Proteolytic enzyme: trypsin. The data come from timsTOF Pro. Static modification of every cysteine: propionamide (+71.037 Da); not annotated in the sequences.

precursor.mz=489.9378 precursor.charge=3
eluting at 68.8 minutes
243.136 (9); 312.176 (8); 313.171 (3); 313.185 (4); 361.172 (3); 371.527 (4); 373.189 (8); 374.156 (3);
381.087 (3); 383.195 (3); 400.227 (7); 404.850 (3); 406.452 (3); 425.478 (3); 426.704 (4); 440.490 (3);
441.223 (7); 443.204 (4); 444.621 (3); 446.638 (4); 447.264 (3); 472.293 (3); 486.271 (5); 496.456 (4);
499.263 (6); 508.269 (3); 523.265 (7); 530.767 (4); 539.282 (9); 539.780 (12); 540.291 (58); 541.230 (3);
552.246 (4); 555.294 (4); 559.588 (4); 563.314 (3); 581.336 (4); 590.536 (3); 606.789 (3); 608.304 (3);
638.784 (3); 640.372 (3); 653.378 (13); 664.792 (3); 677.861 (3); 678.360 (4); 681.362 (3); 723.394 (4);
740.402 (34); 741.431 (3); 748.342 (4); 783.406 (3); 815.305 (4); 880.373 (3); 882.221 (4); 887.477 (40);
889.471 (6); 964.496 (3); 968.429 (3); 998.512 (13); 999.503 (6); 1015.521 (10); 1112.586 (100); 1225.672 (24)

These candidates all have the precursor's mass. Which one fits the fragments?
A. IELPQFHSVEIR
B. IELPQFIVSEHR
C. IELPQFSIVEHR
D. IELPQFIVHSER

C, IELPQFSIVEHR.

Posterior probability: 99%
Labelled peaks: 312.176 y2; 441.223 y3; 540.291 y4; 653.378 y5; 740.402 y6; 887.477 y7; 1015.521 y8; 508.269 y8(2+); 1112.586 y9; 1225.672 y10; 677.861 y11(2+); 243.136 b2; 581.336 b5; 523.265 y4-17; 998.512 y8-17; 499.263 y8-18(2+); 563.314 b5-18; 373.189 internal-PQF; 447.264 internal-FSIV; 486.271 internal-LPQF; 678.360 y11(2+) 13C